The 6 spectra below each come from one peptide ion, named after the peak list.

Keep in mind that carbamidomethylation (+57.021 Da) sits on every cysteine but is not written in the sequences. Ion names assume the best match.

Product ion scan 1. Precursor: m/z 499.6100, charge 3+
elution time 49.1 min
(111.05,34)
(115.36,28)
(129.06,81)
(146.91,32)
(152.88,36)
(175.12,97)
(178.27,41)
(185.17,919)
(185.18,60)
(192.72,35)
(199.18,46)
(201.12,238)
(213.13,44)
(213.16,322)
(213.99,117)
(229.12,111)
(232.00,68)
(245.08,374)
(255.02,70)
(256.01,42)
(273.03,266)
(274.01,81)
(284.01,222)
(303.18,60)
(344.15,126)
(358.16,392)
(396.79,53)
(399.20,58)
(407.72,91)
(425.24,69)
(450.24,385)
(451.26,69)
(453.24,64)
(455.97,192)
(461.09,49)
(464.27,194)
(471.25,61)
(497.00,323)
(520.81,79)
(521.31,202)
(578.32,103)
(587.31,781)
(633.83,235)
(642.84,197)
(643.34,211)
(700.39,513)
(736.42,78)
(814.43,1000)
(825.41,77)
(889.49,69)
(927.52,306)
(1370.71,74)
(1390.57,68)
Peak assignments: 175.12 y1, 185.17 a2, 201.12 int. VE-CO, 213.16 b2, 229.12 int. VE, 245.08 int. ED, 303.18 y2, 344.15 int. VED, 358.16 int. EDL, 399.20 y6-NH3²⁺, 407.72 y6²⁺, 450.24 y3, 464.27 y7²⁺, 471.25 int. EDLI, 520.81 y8²⁺, 578.32 y9²⁺, 587.31 y4, 633.83 y10-H2O²⁺, 642.84 y10²⁺, 643.34 y10²⁺ iso1, 700.39 y5, 814.43 y6, 927.52 y7
Best hit: IVEDLINIHFQR, good

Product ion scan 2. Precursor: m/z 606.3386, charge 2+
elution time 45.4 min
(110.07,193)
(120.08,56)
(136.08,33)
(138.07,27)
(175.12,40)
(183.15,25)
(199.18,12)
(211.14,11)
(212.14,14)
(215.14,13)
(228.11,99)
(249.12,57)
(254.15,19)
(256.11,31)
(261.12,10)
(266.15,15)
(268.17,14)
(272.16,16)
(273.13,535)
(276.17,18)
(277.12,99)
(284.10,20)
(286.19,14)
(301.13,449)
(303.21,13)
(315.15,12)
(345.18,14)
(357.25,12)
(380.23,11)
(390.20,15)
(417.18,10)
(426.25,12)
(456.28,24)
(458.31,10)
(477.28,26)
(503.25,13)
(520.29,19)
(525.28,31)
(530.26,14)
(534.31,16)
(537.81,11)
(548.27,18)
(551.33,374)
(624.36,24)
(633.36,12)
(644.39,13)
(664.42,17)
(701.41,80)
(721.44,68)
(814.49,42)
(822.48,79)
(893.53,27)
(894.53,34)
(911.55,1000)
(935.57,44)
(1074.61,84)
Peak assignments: 110.07 imm(H), 136.08 imm(Y), 175.12 y1, 183.15 int. PI-CO, 211.14 int. PI, 261.12 int. YP, 268.17 int. PIG, 273.13 a2, 301.13 b2, 315.15 int. GWA, 456.28 y8²⁺, 458.31 y4, 525.28 int. PIGWA, 537.81 y9²⁺, 644.39 y5, 701.41 y6, 814.49 y7, 894.53 y8-NH3, 911.55 y8, 1074.61 y9
Best hit: HYPIGWAVLR, firm

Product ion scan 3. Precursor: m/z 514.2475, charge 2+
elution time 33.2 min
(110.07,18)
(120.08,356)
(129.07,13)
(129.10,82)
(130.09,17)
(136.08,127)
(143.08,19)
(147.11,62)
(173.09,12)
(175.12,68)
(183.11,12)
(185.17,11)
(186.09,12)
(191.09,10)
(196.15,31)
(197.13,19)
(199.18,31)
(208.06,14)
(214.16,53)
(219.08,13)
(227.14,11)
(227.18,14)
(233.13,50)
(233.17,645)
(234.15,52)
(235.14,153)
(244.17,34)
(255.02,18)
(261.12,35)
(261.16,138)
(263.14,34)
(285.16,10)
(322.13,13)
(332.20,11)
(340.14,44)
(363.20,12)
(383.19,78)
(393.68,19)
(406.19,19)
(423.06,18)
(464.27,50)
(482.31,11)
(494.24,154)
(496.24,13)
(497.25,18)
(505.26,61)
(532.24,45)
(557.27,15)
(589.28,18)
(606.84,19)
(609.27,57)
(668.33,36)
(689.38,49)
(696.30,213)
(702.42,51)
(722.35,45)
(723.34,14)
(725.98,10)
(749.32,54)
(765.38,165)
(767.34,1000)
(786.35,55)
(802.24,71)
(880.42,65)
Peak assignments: 120.08 imm(F), 175.12 y1, 233.17 a2, 261.16 b2, 332.20 b3, 340.14 y6-NH3²⁺, 363.20 y3, 494.24 y4, 609.27 y5, 696.30 y6, 749.32 y7-H2O, 767.34 y7, 880.42 y8
Best hit: FIASDMTSR, firm

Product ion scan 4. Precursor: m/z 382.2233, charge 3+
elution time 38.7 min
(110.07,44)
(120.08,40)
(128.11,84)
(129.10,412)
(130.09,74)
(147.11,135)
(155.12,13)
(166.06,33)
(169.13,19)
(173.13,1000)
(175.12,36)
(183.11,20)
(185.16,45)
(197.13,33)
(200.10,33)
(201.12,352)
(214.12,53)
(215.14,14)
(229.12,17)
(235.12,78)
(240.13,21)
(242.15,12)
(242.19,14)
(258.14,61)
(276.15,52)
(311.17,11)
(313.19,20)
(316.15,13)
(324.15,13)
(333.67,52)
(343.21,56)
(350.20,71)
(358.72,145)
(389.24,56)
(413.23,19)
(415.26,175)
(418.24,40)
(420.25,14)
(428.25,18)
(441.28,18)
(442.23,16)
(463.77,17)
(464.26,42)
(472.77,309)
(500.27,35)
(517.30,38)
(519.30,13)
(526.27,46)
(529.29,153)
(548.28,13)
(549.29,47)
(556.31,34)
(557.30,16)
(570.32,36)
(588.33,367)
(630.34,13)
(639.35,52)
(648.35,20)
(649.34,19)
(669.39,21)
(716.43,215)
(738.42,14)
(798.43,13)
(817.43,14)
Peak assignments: 129.10 y1-H2O, 130.09 y1-NH3, 147.11 y1, 258.14 y2-H2O, 276.15 y2, 389.24 y3, 557.30 b5, 738.42 b7-H2O
Best hit: AEDLKAKLEK, good

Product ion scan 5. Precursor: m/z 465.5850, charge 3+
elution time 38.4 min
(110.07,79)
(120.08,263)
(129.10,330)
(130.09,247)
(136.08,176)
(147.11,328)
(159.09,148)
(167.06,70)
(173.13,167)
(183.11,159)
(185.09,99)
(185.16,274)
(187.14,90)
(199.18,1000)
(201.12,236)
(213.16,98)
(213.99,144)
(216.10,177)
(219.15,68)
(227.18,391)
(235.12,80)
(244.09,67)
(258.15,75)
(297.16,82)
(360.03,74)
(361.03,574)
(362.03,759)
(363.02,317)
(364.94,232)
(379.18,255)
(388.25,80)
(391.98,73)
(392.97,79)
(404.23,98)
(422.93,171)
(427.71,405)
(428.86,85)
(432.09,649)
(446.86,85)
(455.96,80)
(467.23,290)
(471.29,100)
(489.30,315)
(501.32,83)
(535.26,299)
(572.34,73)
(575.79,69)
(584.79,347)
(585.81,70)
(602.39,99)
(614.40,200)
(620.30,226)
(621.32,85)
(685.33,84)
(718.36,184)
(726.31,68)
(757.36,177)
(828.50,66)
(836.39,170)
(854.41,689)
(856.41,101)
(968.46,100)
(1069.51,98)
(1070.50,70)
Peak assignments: 110.07 imm(H), 129.10 y1-H2O, 130.09 y1-NH3, 147.11 y1, 159.09 imm(W), 199.18 a2, 227.18 b2, 379.18 y6²⁺, 404.23 y3, 427.71 y7²⁺, 535.26 y9²⁺, 575.79 y10-H2O²⁺, 584.79 y10²⁺, 620.30 y5, 757.36 y6, 836.39 y7-H2O, 854.41 y7, 968.46 y8, 1069.51 y9
Best hit: LLVTNPHTDAWK, firm

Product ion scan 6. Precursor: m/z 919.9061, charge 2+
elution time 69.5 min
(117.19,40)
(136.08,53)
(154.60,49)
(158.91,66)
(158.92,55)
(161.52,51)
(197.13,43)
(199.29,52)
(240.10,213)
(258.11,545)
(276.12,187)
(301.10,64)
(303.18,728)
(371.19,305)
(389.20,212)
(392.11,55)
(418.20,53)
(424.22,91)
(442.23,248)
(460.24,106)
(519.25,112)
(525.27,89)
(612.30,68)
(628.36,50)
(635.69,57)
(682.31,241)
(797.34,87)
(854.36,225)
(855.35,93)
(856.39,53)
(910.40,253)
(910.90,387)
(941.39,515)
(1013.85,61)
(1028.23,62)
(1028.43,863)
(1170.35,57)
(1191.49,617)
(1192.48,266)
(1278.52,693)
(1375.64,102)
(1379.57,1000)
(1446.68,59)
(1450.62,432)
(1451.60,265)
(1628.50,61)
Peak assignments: 136.08 imm(Y), 258.11 b3-H2O, 276.12 b3, 303.18 y2, 371.19 b4-H2O, 389.20 b4, 418.20 y3, 442.23 b5-H2O, 460.24 b5, 519.25 y4, 682.31 y5, 797.34 y6, 854.36 y7, 910.90 p-H2O²⁺, 941.39 y8, 1028.43 y9, 1191.49 y10, 1278.52 y11, 1379.57 y12, 1450.62 y13
Best hit: SSTLATSYSSGDYTDQR, firm

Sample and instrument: organism=Homo sapiens. Frag. method: HCD.